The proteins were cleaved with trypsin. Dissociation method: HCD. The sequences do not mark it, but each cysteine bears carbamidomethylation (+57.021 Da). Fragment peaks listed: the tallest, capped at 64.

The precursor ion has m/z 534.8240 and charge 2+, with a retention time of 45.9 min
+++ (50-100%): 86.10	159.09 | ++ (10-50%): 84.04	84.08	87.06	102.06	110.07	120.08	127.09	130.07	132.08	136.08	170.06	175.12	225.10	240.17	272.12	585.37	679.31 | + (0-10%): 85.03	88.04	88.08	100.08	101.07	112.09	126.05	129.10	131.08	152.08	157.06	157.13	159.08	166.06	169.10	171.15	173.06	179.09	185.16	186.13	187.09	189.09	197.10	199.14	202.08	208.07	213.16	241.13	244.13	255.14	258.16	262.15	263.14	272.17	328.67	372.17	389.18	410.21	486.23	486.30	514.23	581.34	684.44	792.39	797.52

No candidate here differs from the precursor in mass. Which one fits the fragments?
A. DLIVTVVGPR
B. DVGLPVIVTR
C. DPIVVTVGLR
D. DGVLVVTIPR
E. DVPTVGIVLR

DGVLVVTIPR, candidate D. The matched b and y ions number 2 for A, 4 for B, 1 for C, 8 for D and 1 for E.

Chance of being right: 0.99
Fragment matches: imm L/I 86.10; a1 88.04; imm R-NH3 112.09; b2 173.06; y1 175.12; a3 244.13; y2-NH3 255.14; b3 272.12; y2 272.17; y4 486.30; y5 585.37; y6 684.44; y7 797.52